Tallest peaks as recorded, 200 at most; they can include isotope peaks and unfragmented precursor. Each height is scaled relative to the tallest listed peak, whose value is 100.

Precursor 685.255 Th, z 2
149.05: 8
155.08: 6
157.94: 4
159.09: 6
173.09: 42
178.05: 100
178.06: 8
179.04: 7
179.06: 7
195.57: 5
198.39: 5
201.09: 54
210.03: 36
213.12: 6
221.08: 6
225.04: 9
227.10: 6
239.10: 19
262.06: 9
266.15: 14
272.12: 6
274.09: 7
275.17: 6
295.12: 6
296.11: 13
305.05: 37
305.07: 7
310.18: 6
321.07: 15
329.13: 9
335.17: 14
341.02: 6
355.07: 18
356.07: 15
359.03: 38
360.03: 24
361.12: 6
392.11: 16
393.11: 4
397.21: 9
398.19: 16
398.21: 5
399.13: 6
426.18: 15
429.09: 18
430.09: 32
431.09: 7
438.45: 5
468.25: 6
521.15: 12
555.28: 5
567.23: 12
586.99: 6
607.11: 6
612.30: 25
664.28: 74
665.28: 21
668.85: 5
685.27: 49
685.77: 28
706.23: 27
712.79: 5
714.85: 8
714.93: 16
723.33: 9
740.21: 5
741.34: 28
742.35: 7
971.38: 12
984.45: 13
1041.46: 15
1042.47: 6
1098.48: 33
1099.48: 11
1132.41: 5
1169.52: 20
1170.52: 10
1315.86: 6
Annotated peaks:
239.10	y2
399.13	y3
567.23	y5
664.28	y6
321.07	b2
392.11	b3
521.15	b4
706.23	b6
971.38	b9
393.11	b3 M+1
665.28	y6 M+1
Match: C[+57.0215]C[+57.0215]AEANPPAC[+57.0215]YG
Match probability: 0.99
Theoretical neutral mass: 1368.4897 Da | Share of listed intensity explained: 18% | From protein: Albumin (Alb, P07724) | Position in protein: 384-395 | Species: Mus musculus | Order not shown by the fragments: A5-N6, P8-A9, Y11-G12

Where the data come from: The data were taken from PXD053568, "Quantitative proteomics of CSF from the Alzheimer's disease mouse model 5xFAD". Source organism: Mus musculus. Sample conditions: material: cerebrospinal fluid. Digestion enzyme: trypsin. The mass spectrometer used was Q Exactive HF, with HCD as the fragmentation method.